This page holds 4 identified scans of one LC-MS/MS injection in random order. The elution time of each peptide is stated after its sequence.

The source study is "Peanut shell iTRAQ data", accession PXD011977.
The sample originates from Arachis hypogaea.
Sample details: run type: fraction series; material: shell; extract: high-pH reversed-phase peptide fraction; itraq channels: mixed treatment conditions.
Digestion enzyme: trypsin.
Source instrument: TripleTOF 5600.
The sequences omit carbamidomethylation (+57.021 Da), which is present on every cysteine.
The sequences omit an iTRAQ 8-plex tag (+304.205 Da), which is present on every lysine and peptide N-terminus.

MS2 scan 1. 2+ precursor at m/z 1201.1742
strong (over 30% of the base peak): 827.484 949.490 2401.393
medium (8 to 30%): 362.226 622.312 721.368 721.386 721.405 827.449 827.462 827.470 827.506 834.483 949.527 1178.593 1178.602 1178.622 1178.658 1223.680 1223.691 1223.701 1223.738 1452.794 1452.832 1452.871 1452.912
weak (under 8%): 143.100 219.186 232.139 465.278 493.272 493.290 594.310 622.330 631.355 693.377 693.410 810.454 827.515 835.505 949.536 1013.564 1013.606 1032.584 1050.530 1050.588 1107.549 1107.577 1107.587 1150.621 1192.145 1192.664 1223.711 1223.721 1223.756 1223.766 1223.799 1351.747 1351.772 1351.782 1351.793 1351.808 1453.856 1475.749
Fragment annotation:
ion	m/z
b6	949.490
b3	622.312
y16	1452.832
y9	827.470
b4	721.386
b9	1178.602
b5	834.483
y15	1351.772
y7	631.355
y13	1223.711
y9-NH3	810.454
parent-H2O++	1192.145
b8	1107.577
parent-NH3++	1192.664
b2	493.272
a2	465.278
y2	232.139
b12	1475.749
b7	1050.530
y11	1013.564
Possible identities:
#1 GMEVIDTGAPLSVPVGGATLGR [99%]
RT: 37.9 min

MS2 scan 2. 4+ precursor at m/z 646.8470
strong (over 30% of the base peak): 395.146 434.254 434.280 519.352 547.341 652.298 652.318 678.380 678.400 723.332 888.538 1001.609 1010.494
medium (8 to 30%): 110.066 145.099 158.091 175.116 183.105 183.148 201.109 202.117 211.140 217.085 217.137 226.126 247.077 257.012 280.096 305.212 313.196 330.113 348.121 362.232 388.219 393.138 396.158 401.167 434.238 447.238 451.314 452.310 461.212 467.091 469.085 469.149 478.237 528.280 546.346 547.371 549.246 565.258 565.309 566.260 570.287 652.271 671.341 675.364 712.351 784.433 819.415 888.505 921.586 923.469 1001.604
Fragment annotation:
ion	m/z
b3	678.380
b2	547.341
b1	434.254
y7	723.332
y10	1010.494
y6	652.298
a2	519.352
internal MDT-H2O	330.113
y1-NH3	158.091
internal MDT	348.121
intact tag	305.212
internal PILMDT	671.341
b5	888.505
b6	1001.604
y1	175.116
y5	565.258
Possible identities:
#1 EIMPILMDTLISSLASSSSER [99%]
RT: 63.4 min

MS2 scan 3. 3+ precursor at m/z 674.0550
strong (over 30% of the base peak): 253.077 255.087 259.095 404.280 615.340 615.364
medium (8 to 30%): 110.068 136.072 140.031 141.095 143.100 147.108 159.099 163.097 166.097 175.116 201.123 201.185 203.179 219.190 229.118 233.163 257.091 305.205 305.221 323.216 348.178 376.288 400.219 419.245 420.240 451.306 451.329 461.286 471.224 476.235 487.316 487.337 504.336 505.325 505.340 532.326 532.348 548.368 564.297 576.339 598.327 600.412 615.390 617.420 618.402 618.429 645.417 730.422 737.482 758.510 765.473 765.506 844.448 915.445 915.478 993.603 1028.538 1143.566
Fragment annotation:
ion	m/z
y5	615.340
b1	404.280
b4	765.473
b3	618.402
b2	505.325
y1	175.116
b2-H2O	487.316
y8	915.445
b3-H2O	600.412
y5-NH3	598.327
a1	376.288
y3-NH3	400.219
y9	1028.538
a4	737.482
Possible identities:
#1 VTLFLNLANDPTIER [99%]
RT: 49.4 min

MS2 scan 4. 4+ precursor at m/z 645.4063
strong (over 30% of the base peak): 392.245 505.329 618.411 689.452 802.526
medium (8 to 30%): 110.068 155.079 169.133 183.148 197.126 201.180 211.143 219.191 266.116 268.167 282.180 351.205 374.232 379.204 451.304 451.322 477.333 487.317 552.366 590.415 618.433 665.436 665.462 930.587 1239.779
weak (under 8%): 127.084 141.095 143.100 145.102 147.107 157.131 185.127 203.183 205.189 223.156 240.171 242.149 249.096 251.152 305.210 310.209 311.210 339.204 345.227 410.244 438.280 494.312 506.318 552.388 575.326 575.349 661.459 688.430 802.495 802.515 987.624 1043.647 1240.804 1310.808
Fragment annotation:
ion	m/z
b4	689.452
b3	618.411
b2	505.329
b5	802.526
b1	392.245
y2	552.366
y8	1239.779
internal PL-CO	183.148
b2-H2O	487.317
internal PLA	282.180
y3	665.462
y1	451.322
internal PL	211.143
a2	477.333
internal GPL	268.167
b6	930.587
a3	590.415
b7	987.624
internal LQ	242.149
internal GPLA	339.204
y6	1043.647
y4	802.515
y9	1310.808
internal HL	251.152
internal PVLQH	575.326
a4	661.459
internal LA	185.127
internal HL-CO	223.156
Possible identities:
#1 SLLALQGPLAAPVLQHLTK [99%]
RT: 46.2 min